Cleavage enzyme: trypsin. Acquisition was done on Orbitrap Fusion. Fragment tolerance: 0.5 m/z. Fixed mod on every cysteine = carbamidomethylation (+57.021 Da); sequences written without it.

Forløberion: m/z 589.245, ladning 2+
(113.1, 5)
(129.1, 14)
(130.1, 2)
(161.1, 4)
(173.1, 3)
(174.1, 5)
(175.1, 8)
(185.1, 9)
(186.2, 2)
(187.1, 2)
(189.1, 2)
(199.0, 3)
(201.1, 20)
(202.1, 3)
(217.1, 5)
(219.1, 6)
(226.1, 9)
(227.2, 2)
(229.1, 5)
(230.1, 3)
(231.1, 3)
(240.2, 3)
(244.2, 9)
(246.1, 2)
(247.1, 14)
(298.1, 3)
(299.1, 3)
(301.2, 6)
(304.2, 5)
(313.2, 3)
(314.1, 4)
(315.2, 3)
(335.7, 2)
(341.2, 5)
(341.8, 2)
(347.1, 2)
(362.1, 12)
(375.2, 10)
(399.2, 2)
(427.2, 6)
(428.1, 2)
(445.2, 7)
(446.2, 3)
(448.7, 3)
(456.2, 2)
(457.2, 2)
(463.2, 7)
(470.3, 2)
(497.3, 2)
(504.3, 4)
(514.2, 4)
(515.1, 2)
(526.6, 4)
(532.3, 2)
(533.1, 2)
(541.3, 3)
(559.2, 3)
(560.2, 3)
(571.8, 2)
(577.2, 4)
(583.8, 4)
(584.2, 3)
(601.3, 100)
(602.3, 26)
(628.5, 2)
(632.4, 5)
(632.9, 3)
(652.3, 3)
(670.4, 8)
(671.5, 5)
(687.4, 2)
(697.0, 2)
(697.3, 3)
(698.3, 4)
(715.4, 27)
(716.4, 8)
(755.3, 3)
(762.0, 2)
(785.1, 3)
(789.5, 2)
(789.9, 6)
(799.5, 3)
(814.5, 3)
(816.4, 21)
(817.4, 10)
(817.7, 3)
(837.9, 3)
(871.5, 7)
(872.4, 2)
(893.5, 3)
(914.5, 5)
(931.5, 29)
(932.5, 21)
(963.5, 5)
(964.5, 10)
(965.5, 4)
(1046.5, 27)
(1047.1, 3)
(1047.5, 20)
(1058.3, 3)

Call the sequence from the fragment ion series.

With a charge of 2+, the precursor at m/z 589.245 amounts to 1176.475 Da as a neutral molecule.

y ions in order from the C-terminus, measured from water plus a proton (19.018):
y1 175.1: +156.1 = R
y2 304.2: +129.1 = E
y3 375.2: +71.0 = A
y4 504.3: +129.1 = E
y5 601.3: +97.0 = P
y6 715.4: +114.1 = N
y7 816.4: +101.0 = T
y8 931.5: +115.1 = D
y9 1046.5: +115.0 = D
What remains between the final y ion and the whole peptide (MH+)? 131.0 = M

Beginning at a proton (1.007), read the b ions from the N-terminus:
b2 247.1: +246.1 = tentatively D + M, or F + V, or M(+15.99) + V, order unknown
b3 362.1: +115.0 = D
b4 463.2: +101.1 = T
b5 577.2: +114.0 = N

Sequence matched: MDDTNPEAER (theoretical mass 1176.472 Da).

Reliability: very strong
Assigned peaks: 175.1 is y1, 219.1 is a2, 229.1 is b2-H2O, 247.1 is b2, 304.2 is y2, 362.1 is b3, 375.2 is y3, 445.2 is b4-H2O, 463.2 is b4, 504.3 is y4, 559.2 is b5-H2O, 560.2 is b5-NH3, 577.2 is b5, 601.3 is y5, 602.3 is y5 iso1, 697.3 is y6-H2O, 715.4 is y6, 716.4 is y6 iso1, 816.4 is y7, 817.4 is y7 iso1, 931.5 is y8, 932.5 is y8 iso1, 1046.5 is y9